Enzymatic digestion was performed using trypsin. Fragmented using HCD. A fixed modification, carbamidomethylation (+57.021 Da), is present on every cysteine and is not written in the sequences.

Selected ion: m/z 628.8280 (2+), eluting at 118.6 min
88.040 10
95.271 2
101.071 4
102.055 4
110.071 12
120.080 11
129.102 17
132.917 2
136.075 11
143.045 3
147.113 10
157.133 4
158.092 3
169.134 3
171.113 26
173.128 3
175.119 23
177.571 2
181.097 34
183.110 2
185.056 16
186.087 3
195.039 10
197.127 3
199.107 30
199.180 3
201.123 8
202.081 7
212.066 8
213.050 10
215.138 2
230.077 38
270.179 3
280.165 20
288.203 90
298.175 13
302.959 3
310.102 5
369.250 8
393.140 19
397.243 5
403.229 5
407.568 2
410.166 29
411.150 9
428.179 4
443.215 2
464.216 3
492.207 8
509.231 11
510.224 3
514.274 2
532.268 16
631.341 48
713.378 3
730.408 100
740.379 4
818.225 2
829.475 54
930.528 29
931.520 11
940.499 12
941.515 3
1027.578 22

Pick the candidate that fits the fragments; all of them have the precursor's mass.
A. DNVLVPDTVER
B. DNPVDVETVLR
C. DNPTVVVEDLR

Answer C: DNPTVVVEDLR. The counts of b and y ions that match are 4 for A, 5 for B and 11 for C.

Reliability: 99%
Peak assignments:
a1 88.040
E immonium 102.055
y1-NH3 158.092
internal PT-CO 171.113
internal TV-CO 173.128
y1 175.119
internal PT-H2O 181.097
internal PT 199.107
internal TV 201.123
a2 202.081
b2-H2O 212.066
b2-NH3 213.050
b2 230.077
internal PTV-H2O 280.165
y2 288.203
internal PTV 298.175
b3-NH3 310.102
internal PTVV 397.243
y3 403.229
b4-H2O 410.166
b4-NH3 411.150
b4 428.179
internal VVED 443.215
b5-H2O 509.231
b5-NH3 510.224
y4 532.268
y5 631.341
y6-NH3 713.378
y6 730.408
y7 829.475
y8 930.528
y9 1027.578